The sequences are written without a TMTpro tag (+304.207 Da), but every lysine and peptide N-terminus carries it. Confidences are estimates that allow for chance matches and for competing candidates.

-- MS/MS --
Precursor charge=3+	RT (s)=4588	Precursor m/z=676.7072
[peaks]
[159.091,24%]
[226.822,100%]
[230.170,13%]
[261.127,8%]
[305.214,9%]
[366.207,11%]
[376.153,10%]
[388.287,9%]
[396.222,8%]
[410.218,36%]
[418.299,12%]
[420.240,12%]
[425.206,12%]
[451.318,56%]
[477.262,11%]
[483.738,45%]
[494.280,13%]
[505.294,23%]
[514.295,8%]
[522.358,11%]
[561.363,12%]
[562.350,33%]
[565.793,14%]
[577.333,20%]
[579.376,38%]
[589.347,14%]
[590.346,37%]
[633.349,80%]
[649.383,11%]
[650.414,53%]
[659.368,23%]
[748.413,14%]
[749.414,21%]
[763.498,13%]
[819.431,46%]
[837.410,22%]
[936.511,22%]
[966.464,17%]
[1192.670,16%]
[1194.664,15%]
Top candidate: AEQWM(ox)LDALAQK
Conf.: about even
Close rivals: AEQWM(ox)IDALAQK, less likely
Mass alone cannot separate the I and L versions.
Peak annotations (best match): {"159.09": "W immonium", "261.13": "int(M(ox)L)", "305.21": "whole tag", "376.15": "int(M(ox)LD)", "451.32": "y1", "505.29": "b2", "561.36": "y2-18", "562.35": "y2-17", "579.38": "y2", "633.35": "b3", "650.41": "y3", "763.50": "y4", "819.43": "b4", "966.46": "b5"}

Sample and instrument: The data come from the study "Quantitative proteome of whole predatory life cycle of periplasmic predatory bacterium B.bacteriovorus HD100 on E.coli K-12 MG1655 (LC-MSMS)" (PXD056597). Derived from Bdellovibrio bacteriovorus HD100. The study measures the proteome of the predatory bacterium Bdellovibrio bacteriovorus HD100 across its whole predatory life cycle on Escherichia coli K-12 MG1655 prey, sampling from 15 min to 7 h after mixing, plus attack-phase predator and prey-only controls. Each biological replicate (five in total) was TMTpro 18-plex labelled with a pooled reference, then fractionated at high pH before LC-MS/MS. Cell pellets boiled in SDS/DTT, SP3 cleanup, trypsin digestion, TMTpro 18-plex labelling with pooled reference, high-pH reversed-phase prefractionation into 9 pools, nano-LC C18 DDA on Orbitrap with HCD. Experimental condition: strain: HD100 and K-12 MG1655; material: cell pellet; genotype: wild type; medium: Ca/HEPES buffer. Digestion: trypsin. Measurements were performed with Orbitrap Fusion Lumos as the instrument.